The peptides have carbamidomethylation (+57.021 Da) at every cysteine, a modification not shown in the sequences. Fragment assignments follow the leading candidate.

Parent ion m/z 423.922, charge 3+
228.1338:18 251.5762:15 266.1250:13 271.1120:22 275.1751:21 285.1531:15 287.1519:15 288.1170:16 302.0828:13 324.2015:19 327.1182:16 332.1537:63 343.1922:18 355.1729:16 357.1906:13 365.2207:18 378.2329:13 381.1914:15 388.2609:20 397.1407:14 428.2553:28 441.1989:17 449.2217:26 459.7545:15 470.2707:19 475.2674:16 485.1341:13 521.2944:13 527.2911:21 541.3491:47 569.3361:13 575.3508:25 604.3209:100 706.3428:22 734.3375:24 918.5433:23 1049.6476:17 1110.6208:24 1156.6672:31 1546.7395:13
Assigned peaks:
mz,ion
275.1751,y2
388.2609,y3
1156.6672,y10
470.2707,b4
569.3361,b5
324.2015,b3-NH3
541.3491,a5
Best match: IAREVAELLQK [0.90]
Mods: none; Elemental formula: C56H100N16O17; Calculated monoisotopic mass: 1268.7452 Da; Matched intensity: 19%; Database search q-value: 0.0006; Protein match: Large ribosomal subunit protein uL22m (MRPL22, P53881); Residues: 203-213; Species: Saccharomyces cerevisiae

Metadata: The sample analysed here came from Saccharomyces cerevisiae. Proteolysis: trypsin. These spectra were measured on impact II. Fragment m/z values are singly charged equivalents where a charge could be assigned, and as recorded otherwise.